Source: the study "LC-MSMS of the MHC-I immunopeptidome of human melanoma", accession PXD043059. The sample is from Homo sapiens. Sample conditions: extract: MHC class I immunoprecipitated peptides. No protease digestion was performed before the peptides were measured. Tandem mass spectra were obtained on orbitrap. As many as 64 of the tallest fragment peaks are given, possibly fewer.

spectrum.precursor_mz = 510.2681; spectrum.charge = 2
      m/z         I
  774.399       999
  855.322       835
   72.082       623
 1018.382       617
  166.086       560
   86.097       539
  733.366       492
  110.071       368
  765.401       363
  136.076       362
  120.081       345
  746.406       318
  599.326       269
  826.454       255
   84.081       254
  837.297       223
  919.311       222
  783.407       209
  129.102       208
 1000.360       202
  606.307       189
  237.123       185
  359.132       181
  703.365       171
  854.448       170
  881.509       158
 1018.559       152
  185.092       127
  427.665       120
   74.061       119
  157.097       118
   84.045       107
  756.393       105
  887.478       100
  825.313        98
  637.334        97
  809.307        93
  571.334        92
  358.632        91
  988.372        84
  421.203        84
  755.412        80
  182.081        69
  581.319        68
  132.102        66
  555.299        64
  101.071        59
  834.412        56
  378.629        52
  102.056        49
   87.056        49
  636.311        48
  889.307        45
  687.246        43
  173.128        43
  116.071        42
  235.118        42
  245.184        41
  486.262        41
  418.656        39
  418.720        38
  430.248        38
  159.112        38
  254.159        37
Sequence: VQRGGTPSAF, strong, 90%
Formula: C44H70N14O14
Error: +2.0 ppm
Bond coverage: 3 of 9
Peaks accounted for: 166.086 is y1 | 237.123 is y2 | 421.203 is y4 | 599.326 is b6 | 783.407 is b8 | 854.448 is b9 | 581.319 is b6-H2O | 765.401 is b8-H2O | 418.720 is b9-H2O++ | 571.334 is a6 | 755.412 is a8 | 826.454 is a9 | 72.082 is V immonium | 74.061 is T immonium | 84.045 is Q-NH3 immonium | 101.071 is Q immonium | 120.081 is F immonium